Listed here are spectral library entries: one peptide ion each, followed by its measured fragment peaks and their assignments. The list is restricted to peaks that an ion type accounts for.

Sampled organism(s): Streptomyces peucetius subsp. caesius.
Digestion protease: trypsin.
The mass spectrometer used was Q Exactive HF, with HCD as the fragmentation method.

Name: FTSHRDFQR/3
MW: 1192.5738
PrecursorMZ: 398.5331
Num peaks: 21
84.045 3 imm Q-NH3
101.071 2 imm Q
110.072 7 imm H
112.087 5 imm R-NH3
120.081 100 imm F
157.109 3 y1-H2O
158.094 4 y1-NH3
175.119 17 y1
221.128 10 a2
225.098 5 int(SH)
249.123 2 b2
421.207 7 y6-NH3 2+
429.719 6 y6 2+
450.245 13 y3
473.236 19 y7 2+
496.229 4 int(SHRD)
514.747 4 y8-H2O 2+
515.247 6 y8-NH3 2+
523.761 39 y8 2+
565.275 3 y4
704.341 4 y5-NH3
Assignment confidence: 99%

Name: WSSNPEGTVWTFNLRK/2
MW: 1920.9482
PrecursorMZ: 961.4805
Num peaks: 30
147.113 10 y1
159.092 71 imm W
199.108 15 int(PE-CO)
227.103 30 int(PE)
228.135 11 int(NL)
256.109 9 b2-H2O
274.118 34 b2
284.125 14 int(PEG)
303.213 12 y2
343.140 19 b3-H2O
385.174 9 int(PEGT)
416.303 10 y3
457.186 10 b4-H2O
458.171 11 b4-NH3
484.239 9 int(PEGTV)
530.343 13 y4
677.410 17 y5
715.388 11 y12-H2O 2+
724.389 34 y12 2+
778.455 37 y6
947.520 9 y7-NH3
964.536 70 y7
1063.608 33 y8
1164.651 16 y9
1221.672 55 y10
1350.701 22 y11
1429.750 8 y12-H2O
1447.771 100 y12
1561.800 8 y13
1648.849 9 y14
Assignment confidence: 99%

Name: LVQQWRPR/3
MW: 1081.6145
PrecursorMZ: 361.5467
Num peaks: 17
84.045 7 imm Q-NH3
86.097 90 imm L/I
101.072 6 imm Q
112.088 10 imm R-NH3
157.109 4 y1-H2O
158.093 14 y1-NH3
159.093 9 imm W
175.119 100 y1
185.165 23 a2
255.144 4 y2-NH3
272.172 17 y2
371.710 4 y5 2+
427.227 20 y6-NH3 2+
435.738 40 y6 2+
485.273 34 y7 2+
597.324 5 y4-NH3
725.388 4 y5-NH3
Assignment confidence: 98%

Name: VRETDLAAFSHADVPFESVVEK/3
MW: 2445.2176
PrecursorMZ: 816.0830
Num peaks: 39
197.104 9 int(SH-CO)
209.104 9 int(HA)
217.134 15 int(PF-CO)
225.099 12 int(SH)
239.150 10 b2-NH3
245.128 19 int(PF)
258.145 37 y2-H2O
276.155 25 y2
324.130 12 int(HAD)
374.171 32 int(PFE)
375.223 29 y3
411.163 11 int(SHAD)
428.731 9 b8 2+
461.202 18 int(PFES)
560.270 13 int(PFESV)
561.329 17 y5
601.295 39 b5
605.300 15 b11-H2O 2+
614.307 18 b11 2+
649.829 22 b12 2+
659.338 9 int(PFESVV)
707.341 100 b13 2+
714.385 9 b6
756.876 68 b14 2+
785.419 22 b7
856.452 39 b8
934.488 76 y8
943.459 14 b17 2+
975.523 8 a9
977.967 20 b18-H2O 2+
986.980 21 b18 2+
1003.521 34 b9
1033.558 24 y9
1072.540 26 b10-H2O
1090.556 61 b10
1148.587 29 y10
1219.611 35 y11
1413.666 11 b13
1512.764 16 b14
Assignment confidence: 99%

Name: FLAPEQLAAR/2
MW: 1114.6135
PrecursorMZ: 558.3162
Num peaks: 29
84.045 16 imm E-H2O
86.097 79 imm L/I
101.071 7 imm Q
102.055 14 imm E
112.087 6 imm R-NH3
115.087 5 int(AA-CO)
120.081 91 imm F
141.103 10 int(AP-CO)
143.082 4 int(AA)
157.134 6 int(LA-CO)
158.093 6 y1-NH3
169.098 8 int(AP)
175.119 34 y1
185.128 5 int(LA)
199.108 19 int(PE-CO)
227.102 15 int(PE)
233.165 100 a2
246.156 6 y2
261.160 67 b2
317.193 10 y3
332.198 7 b3
355.160 10 int(PEQ)
384.207 4 y7-NH3 2+
392.720 39 y7 2+
428.240 6 y8 2+
430.279 11 y4
687.380 19 y6
784.432 81 y7
855.470 38 y8
Assignment confidence: 99%